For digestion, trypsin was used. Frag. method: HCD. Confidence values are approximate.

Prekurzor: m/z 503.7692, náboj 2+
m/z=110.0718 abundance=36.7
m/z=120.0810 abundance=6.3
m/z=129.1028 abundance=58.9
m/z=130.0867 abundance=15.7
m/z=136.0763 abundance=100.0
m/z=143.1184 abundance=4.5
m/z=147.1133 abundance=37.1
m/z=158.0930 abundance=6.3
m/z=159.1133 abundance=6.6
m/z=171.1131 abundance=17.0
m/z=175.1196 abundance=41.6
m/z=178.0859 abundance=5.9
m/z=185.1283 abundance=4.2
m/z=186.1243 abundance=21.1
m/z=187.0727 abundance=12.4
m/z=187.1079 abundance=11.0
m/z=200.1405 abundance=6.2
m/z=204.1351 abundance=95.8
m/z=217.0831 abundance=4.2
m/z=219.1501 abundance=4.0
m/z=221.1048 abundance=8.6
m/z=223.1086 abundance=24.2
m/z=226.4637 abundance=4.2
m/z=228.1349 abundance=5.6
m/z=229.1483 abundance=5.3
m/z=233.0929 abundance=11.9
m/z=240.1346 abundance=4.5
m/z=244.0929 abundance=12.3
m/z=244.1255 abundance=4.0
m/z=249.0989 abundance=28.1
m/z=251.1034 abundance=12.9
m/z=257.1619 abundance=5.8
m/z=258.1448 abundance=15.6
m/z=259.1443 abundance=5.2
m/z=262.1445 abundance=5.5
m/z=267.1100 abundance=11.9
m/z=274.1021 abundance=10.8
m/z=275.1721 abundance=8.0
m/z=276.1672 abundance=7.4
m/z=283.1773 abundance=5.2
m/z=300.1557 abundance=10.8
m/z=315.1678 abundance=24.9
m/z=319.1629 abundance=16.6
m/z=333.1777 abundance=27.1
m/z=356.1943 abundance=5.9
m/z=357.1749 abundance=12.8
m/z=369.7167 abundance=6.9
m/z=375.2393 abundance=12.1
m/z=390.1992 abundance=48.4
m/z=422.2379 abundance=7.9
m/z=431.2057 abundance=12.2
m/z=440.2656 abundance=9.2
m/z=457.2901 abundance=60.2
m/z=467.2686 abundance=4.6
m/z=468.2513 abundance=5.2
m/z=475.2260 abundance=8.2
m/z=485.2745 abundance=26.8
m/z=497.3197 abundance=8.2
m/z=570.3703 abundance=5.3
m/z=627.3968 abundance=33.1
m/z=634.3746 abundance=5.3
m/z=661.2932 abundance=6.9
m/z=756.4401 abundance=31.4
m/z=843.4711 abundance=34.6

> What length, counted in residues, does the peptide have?
9 residues long.

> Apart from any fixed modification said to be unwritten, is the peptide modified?
Nope.

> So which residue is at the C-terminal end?
It is arginine (R).

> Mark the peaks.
{"y1 +R": 175.1196, "y4 +PGK": 457.2901, "y4 2+": 229.1483, "y5 +L": 570.3703, "y6 +G": 627.3968, "y7 +E": 756.4401, "y8 +S": 843.4711, "y8 2+": 422.2379, "b2 +YS": 251.1034, "y1-NH3": 158.0930, "y4-NH3": 440.2656, "y7-H2O 2+": 369.7167, "b2-H2O": 233.0929, "a2": 223.1086, "internal SEG": 274.1021, "internal PGK": 283.1773, "internal EGL": 300.1557, "immonium Y": 136.0763}

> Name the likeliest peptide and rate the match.
YSEGLPGKR
Confidence: 99%

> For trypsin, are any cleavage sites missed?
Yes, 1: after K8.

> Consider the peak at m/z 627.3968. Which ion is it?
m/z 627.3968 is labelled y6, which refers to the last 6 residues (GLPGKR), charge 1+.

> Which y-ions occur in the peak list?
y1, y4, y5, y6, y7 and y8.

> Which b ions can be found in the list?
b2.